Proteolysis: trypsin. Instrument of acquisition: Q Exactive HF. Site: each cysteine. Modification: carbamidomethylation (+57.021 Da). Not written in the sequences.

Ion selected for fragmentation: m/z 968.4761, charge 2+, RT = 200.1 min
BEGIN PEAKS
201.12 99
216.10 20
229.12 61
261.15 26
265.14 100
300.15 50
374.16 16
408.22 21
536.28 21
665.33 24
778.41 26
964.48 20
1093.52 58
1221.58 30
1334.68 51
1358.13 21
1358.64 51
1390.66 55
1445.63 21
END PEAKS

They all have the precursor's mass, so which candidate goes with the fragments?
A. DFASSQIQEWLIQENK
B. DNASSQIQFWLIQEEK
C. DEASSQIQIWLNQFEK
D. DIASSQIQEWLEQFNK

Candidate D. b and y ions that find a matching peak: 1 for A, 0 for B, 3 for C and 11 for D.

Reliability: 0.99
Peak labels: a2 = 201.12, int. SQ = 216.10, b2 = 229.12, y2 = 261.15, b3 = 300.15, y3 = 408.22, y4 = 536.28, y5 = 665.33, y6 = 778.41, y7 = 964.48, y8 = 1093.52, y9 = 1221.58, y10 = 1334.68